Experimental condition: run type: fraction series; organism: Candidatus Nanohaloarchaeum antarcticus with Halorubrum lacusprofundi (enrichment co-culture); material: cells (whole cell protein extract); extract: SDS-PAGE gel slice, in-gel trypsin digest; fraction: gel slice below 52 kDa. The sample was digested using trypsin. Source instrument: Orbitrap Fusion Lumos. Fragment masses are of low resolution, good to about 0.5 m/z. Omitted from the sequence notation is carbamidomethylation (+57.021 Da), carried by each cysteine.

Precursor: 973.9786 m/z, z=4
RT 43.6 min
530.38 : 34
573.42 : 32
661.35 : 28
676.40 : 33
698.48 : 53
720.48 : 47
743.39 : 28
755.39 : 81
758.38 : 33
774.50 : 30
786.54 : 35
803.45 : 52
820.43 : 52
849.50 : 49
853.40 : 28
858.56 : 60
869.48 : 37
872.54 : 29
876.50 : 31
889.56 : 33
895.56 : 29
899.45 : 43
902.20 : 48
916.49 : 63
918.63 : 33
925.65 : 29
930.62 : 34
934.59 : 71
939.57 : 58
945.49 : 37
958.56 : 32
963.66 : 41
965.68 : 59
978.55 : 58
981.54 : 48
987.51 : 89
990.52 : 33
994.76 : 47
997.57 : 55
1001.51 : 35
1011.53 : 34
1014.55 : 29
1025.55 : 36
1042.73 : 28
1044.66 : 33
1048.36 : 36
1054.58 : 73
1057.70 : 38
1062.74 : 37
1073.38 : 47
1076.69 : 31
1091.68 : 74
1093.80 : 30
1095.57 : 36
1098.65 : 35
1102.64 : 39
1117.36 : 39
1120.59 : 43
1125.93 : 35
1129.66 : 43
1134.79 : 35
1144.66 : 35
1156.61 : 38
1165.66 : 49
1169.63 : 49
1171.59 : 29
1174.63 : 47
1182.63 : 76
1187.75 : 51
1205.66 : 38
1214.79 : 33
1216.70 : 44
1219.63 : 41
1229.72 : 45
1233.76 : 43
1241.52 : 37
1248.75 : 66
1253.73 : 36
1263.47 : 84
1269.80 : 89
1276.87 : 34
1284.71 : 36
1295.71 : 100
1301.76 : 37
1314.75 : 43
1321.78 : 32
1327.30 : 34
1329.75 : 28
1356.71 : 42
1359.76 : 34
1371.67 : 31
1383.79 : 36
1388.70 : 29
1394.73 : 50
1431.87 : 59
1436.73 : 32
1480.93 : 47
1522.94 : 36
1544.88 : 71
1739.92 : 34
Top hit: QEYGIETLPPNLGAAVEELETDEVLQDALGPHTSEK
Confidence in the match: very likely
PTMs: none | Calculated mass: 3891.8902 Da | Precursor mass error: -1.3 ppm | Explained intensity: 20% | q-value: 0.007 | Measured neutral mass: 3891.885 Da
Explained peaks: 661.35 -> y18^3+, 698.48 -> y6, 755.39 -> y7, 934.59 -> b8, 939.57 -> y9, 1014.55 -> b9-NH3, 1054.58 -> y10, 1120.59 -> y20^2+, 1182.63 -> y11, 1205.66 -> y22^2+, 1269.80 -> y24^2+, 1295.71 -> y12, 1394.73 -> y13, 1431.87 -> y27^2+, 1739.92 -> y16